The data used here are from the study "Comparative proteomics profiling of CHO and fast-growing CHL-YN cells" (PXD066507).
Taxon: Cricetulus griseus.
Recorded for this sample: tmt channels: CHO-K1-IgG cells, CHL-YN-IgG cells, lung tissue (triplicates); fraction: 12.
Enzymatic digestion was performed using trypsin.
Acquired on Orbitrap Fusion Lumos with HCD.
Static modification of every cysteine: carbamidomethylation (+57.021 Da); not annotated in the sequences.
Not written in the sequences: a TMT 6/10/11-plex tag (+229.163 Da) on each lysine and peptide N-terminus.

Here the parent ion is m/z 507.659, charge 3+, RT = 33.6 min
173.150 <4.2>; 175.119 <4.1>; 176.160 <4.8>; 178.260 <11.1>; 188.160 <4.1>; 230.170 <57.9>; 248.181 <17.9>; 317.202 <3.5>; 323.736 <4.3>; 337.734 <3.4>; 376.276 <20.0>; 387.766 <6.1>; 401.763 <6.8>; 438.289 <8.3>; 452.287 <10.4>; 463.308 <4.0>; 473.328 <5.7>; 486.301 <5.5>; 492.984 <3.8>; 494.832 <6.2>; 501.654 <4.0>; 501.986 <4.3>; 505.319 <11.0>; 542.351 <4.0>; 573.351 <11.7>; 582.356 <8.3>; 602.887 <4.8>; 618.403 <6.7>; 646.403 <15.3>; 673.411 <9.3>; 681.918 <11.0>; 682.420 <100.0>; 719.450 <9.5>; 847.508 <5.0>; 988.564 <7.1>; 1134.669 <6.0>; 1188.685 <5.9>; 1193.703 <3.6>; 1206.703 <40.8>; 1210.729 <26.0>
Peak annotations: 376.276 [y1+], 505.319 [y2+], 618.403 [y3+], 719.450 [y4+], 847.508 [y5+], 602.887 [y6++], 317.202 [b1+], 337.734 [b2++], 401.763 [b3++], 452.287 [b4++], 573.351 [b6++], 501.654 [parent-H2O+++], 501.986 [parent-NH3+++], 230.170 [intact tag]
Proposed sequence: SKQTLEK
Certainty: 99%
Share of listed intensity explained: 33% | Backbone bonds with an ion: 6 of 6 | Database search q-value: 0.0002 | Measured neutral mass: 1519.955 Da | Residues the ladder does not order: none